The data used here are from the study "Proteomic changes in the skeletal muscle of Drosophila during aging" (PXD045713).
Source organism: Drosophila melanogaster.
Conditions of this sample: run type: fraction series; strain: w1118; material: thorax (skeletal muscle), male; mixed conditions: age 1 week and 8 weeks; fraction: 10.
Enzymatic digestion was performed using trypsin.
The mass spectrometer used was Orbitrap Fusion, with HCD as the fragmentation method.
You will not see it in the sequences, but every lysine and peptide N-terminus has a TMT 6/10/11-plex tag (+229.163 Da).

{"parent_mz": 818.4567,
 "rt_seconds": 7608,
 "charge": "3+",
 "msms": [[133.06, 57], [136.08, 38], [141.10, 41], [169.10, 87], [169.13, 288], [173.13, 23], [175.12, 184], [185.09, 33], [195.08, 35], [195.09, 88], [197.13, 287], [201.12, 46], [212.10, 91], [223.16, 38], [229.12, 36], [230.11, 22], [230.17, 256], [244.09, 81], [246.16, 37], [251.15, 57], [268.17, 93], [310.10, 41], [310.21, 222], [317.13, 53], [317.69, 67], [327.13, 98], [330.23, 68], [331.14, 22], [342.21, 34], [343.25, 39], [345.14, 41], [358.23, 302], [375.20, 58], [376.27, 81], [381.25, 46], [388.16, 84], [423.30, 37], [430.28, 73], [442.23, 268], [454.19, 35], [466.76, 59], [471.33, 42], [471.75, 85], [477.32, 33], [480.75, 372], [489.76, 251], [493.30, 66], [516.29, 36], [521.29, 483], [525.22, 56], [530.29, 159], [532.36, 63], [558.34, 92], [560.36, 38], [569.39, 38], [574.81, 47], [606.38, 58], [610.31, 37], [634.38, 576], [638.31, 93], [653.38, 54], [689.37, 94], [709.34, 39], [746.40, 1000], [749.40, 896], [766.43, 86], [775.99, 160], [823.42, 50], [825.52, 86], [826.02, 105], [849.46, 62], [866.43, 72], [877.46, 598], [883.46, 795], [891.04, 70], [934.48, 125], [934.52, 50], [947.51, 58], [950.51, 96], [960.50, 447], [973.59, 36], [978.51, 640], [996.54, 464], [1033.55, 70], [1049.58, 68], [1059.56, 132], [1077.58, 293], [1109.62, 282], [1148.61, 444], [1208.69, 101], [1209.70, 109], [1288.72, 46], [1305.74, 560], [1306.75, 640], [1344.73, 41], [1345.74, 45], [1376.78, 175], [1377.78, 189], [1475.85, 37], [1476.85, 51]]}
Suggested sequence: QYLDQTVAPVLLHGMQALAR, high, 99%
Mods: only the fixed ones | Formula: C107[13C]4H182N29[15N]O30S | Monoisotopic mass: 2452.3463 Da | Error: +0.8 ppm | Bonds covered: 18 of 19 | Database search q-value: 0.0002 | Protein: Protein dpy-30 homolog (Dpy-30L1, Q9VKQ9) | Protein positions: 80-99 | Precursor neutral mass: 2452.348 Da
Matched peaks: 136.08: imm(Y), 141.10: int. AP-CO, 169.10: int. AP, 169.13: int. PV-CO, 173.13: int. TV-CO, 175.12: y1, 195.09: int. HG, 197.13: int. PV, 201.12: int. TV, 212.10: int. QT-H2O, 223.16: int. LH-CO, 229.12: int. LD, 230.11: int. QT, 230.17: cleaved tag, 244.09: int. DQ, 246.16: y2, 251.15: int. LH, 268.17: int. VAP, 310.21: int. PVL, 317.13: int. GMQ, 327.13: int. DQT-H2O, 330.23: a1, 331.14: int. MQA, 342.21: y3-NH3, 345.14: int. DQT, 358.23: b1, 381.25: int. APVL, 388.16: int. GMQA, 423.30: int. PVLL, 430.28: y4, 442.23: y8(2+), 454.19: int. HGMQ, 493.30: a2, 521.29: b2, 558.34: y5, 560.36: int. PVLLH, 606.38: a3, 634.38: b3, 653.38: y12(2+), 689.37: y6, 746.40: y7, 749.40: b4, 849.46: a5, 866.43: y8-NH3, 877.46: b5, 883.46: y8, 950.51: a6, 960.50: b6-H2O, 978.51: b6, 996.54: y9, 1049.58: a7, 1059.56: b7-H2O, 1077.58: b7, 1109.62: y10, 1148.61: b8, 1208.69: y11, 1209.70: y11 13C, 1288.72: y12-NH3, 1305.74: y12, 1306.75: y12 13C, 1344.73: b10, 1345.74: b10 13C, 1376.78: y13, 1377.78: y13 13C, 1475.85: y14, 1476.85: y14 13C